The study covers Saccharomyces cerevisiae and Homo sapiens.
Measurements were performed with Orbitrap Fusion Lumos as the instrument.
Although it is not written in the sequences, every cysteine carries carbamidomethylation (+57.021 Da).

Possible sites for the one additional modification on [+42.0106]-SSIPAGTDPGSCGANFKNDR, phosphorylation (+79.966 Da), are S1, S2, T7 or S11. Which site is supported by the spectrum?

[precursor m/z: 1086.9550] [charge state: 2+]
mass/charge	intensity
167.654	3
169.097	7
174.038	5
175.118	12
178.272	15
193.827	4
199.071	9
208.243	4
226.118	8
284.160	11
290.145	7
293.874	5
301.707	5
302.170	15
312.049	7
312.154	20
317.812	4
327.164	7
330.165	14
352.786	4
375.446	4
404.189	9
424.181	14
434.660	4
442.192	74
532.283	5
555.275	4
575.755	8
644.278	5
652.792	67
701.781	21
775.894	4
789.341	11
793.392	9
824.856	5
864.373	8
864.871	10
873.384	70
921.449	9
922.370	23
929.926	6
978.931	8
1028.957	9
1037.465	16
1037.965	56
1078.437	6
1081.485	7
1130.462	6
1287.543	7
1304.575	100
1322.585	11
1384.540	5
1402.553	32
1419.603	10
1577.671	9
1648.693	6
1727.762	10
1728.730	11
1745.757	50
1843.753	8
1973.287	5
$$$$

The fragment evidence, y12++ at 701.781 and y12 at 1402.553, agrees with S11 but not with T7. The ions y12++ at 701.781, y17++ at 922.370 and y12 at 1402.553 fit S11 and not S2. Agreement with y12++ at 701.781, y17++ at 922.370 and y12 at 1402.553 is found for S11 but not for S1. site: S11 | peptide: [+42.0106]-SSIPAGTDPGS[+79.9663]CGANFKNDR.

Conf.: near certain, 99%
Fragment matches:
* 175.118 = y1
* 290.145 = y2
* 404.189 = y3
* 532.283 = y4
* 793.392 = y6
* 921.449 = y8
* 1081.485 = y9
* 1402.553 = y12
* 701.781 = y12++
* 1843.753 = y17
* 922.370 = y17++
* 330.165 = b3
* 555.275 = b6
* 575.755 = y10-H3PO4++
* 1304.575 = y12-H3PO4
* 1384.540 = y12-H2O
* 652.792 = y12-H3PO4++
* 1419.603 = y13-H3PO4
* 1577.671 = y15-H3PO4
* 789.341 = y15-H3PO4++
* 1648.693 = y16-H3PO4
* 824.856 = y16-H3PO4++
* 1745.757 = y17-H3PO4
* 873.384 = y17-H3PO4++
* 929.926 = y18-H3PO4++
* 199.071 = b2-H2O
* 312.154 = b3-H2O
* 302.170 = a3
* 1037.965 = precursor-H3PO4++
* 1078.437 = precursor-NH3++
* 169.097 = PA internal
* 226.118 = PAG internal
* 327.164 = PAGT internal
* 442.192 = PAGTD internal